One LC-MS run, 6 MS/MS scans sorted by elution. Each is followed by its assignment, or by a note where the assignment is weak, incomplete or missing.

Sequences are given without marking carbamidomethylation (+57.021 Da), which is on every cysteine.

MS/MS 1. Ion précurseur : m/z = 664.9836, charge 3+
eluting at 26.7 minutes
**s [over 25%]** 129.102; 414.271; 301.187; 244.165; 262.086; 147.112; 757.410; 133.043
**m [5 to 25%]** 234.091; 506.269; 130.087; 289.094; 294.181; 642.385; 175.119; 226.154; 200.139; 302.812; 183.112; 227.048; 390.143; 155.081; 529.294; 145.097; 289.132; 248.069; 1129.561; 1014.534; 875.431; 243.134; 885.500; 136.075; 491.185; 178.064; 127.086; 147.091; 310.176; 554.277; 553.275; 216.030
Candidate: TCQVSCKDEKDLDLGPK
Probability correct: 99%
Next best: none close
Mods: only the fixed ones
Formula: C81H137N23O31S2
Bond coverage: 12 of 16
Identified fragments: 127.086 internal GP-CO, 129.102 y1-H2O, 130.087 y1-NH3, 133.043 immonium C(cam), 147.112 y1, 155.081 internal GP, 226.154 y2-H2O, 234.091 a2, 244.165 y2, 248.069 internal SC, 262.086 b2, 289.094 internal CQ, 289.132 internal CK, 301.187 y3, 390.143 b3, 414.271 y4, 529.294 y5, 642.385 y6, 757.410 y7, 885.500 y8, 1014.534 y9, 1129.561 y10

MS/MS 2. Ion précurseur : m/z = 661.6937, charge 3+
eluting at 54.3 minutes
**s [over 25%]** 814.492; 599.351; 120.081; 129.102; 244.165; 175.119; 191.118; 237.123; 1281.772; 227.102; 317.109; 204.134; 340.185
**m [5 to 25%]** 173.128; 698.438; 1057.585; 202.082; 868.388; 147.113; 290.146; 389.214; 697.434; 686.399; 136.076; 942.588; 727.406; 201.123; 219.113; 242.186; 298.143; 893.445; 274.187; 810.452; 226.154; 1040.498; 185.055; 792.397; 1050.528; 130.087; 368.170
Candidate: LSDNNSAPELKPFRPLGK
Probability correct: 90%
Next best: none close
Mods: none
Formula: C88H143N25O27
Bond coverage: 6 of 17
Identified fragments: 120.081 immonium F, 129.102 y1-H2O, 130.087 y1-NH3, 147.113 y1, 173.128 a2, 201.123 b2, 204.134 y2, 298.143 b3-H2O, 317.109 internal SDN, 340.185 internal PEL, 814.492 y7, 942.588 y8, 1281.772 y11

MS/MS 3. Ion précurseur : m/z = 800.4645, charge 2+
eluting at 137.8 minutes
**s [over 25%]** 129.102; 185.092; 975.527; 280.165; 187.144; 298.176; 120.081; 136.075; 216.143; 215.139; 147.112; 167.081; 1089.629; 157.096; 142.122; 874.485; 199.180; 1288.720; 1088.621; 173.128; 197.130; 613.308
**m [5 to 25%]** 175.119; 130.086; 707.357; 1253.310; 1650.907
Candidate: ITPSILTELDELKK
Probability correct: 90%
Next best: none close
Mods: none
Formula: C72H126N16O24
Bond coverage: 6 of 13
Identified fragments: 129.102 y1-H2O, 130.086 y1-NH3, 147.112 y1, 187.144 a2, 197.130 b2-H2O, 215.139 b2, 280.165 internal PSI-H2O, 298.176 internal PSI, 874.485 y7, 975.527 y8, 1088.621 y9, 1089.629 y9 13C, 1288.720 y11

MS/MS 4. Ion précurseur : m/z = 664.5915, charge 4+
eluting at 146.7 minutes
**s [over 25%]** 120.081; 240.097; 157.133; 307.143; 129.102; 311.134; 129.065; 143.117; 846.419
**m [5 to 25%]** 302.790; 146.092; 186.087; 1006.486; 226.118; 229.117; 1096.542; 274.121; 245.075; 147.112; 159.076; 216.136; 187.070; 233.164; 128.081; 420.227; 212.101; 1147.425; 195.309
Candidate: QQAIDAVEQHGIVFIDEVDKICK
Probability correct: 60%
Next best: anything else (prob. 40%)
Identified fragments: 120.081 immonium F, 129.102 y1-H2O, 147.112 y1, 159.076 internal DA-CO, 187.070 internal DA, 229.117 internal ID, 240.097 b2-NH3, 245.075 internal DE, 274.121 internal IC, 307.143 y2, 311.134 b3-NH3, 420.227 y3, 1006.486 y8

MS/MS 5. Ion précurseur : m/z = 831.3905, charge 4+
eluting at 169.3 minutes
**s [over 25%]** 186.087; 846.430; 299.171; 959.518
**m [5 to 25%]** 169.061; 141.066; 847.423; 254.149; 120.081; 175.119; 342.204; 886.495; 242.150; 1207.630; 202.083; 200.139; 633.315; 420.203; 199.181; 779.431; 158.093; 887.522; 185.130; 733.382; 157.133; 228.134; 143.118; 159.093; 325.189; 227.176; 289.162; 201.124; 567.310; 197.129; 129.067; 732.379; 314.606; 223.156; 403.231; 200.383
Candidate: ANLAGLMDGYFHHEADIEGGQHLNVNVMNR
Probability correct: 90%
Next best: none close
Mods: none
Formula: C142H216N44O45S2
Bond coverage: 9 of 29
Identified fragments: 120.081 immonium F, 129.067 internal AG, 157.133 internal LA-CO, 158.093 a2, 169.061 b2-NH3, 175.119 y1, 185.130 internal LA, 186.087 b2, 200.139 internal NL-CO, 228.134 internal NL, 242.150 internal LAG, 289.162 y2, 299.171 b3, 420.203 y3, 633.315 y5, 732.379 y6, 846.430 y7, 959.518 y8

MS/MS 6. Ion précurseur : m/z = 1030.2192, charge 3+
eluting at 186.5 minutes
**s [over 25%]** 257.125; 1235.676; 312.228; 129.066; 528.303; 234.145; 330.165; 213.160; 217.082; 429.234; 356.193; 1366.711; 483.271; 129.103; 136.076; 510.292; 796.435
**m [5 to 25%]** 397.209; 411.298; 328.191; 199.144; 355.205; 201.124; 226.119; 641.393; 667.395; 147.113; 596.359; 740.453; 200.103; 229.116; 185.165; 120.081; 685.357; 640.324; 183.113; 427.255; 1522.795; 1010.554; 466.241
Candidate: GAQVTDIVVLVVAADDGVMPQTIEAIQHAK
Probability correct: 90%
Next best: none close
Mods: none
Formula: C135H226N36O44S
Bond coverage: 14 of 29
Identified fragments: 129.066 b2, 129.103 y1-H2O, 147.113 y1, 185.165 internal IV-CO, 199.144 internal VV, 200.103 internal AQ, 201.124 y2-NH3, 213.160 internal IV, 217.082 internal TD, 226.119 internal PQ, 229.116 internal DI, 257.125 b3, 312.228 internal IVV, 330.165 internal TDI, 355.205 y3, 356.193 b4, 411.298 internal VVLV, 427.255 internal DIVV, 429.234 internal VTDI, 466.241 y4-NH3, 483.271 y4, 596.359 y5, 667.395 y6, 685.357 b7, 796.435 y7, 1010.554 y9, 1235.676 y11, 1366.711 y12, 1522.795 y14

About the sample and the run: Organisms in this study: Candida albicans and Proteus mirabilis HI4320. Enzyme used for proteolysis: trypsin. The experiment used Q Exactive HF as its mass spectrometer.